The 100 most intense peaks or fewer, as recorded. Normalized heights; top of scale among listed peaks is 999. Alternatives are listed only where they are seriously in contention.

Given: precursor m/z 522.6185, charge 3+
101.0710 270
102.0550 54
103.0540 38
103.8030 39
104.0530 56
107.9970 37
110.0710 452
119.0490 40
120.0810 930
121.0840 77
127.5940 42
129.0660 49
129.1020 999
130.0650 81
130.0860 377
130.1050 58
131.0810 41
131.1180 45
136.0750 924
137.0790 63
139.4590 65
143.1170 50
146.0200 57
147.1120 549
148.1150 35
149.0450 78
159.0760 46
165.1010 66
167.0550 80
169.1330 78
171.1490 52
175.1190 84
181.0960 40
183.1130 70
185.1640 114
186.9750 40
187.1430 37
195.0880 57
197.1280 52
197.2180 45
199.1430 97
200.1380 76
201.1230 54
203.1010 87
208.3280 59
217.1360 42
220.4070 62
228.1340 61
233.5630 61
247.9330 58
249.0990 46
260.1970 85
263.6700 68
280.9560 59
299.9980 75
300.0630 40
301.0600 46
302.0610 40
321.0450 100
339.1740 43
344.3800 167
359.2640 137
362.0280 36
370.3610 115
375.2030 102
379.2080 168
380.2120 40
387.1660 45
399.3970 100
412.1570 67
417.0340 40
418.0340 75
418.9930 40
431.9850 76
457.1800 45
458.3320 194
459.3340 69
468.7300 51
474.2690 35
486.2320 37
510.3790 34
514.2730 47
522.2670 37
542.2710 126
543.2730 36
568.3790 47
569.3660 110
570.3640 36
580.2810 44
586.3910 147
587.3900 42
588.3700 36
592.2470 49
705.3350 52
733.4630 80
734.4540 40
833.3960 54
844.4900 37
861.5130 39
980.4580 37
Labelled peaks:
ion	m/z
y1	147.1120
y2	260.1970
y3	359.2640
y4	458.3320
y5	586.3910
y6	733.4630
y7	861.5130
b3	379.2080
b4	542.2710
b5	705.3350
b6	833.3960
b7	980.4580
y1-18	129.1020
y1-17	130.0860
y5-17	569.3660
y7-17	844.4900
a4	514.2730
internal-VV-28	171.1490
internal-VV	199.1430
internal-QV-28	200.1380
internal-QV	228.1340
internal-FQV	375.2030
internal-FQVV	474.2690
internal-QHYY	592.2470
imm Q	101.0710
imm H	110.0710
imm F	120.0810
imm Y	136.0750
imm F 13C	121.0840
y1-18 13C	130.1050
imm Y 13C	137.0790
y1 13C	148.1150
b3 13C	380.2120
y4 13C	459.3340
b4 13C	543.2730
y5-17 13C	570.3640
y5 13C	587.3900
Leading candidate: LQHYYQFQVVIK 99%
Modifications: none
Formula: C76H112N18O18
Calculated monoisotopic mass: 1564.8402 Da
Mass error: -4.2 ppm
Matched intensity: 65%
Bond coverage: 9 of 11
From protein: Glycine--tRNA ligase alpha subunit (glyQ, P67026)
Residues: 77-88

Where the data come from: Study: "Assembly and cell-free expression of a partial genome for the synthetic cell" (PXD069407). Conditions of this sample: material: cell-free expression reaction (PURE system); time: 16 h at 37 °C; extract: tryptic digest. Proteins were subjected to digestion with trypsin. The data come from Q Exactive.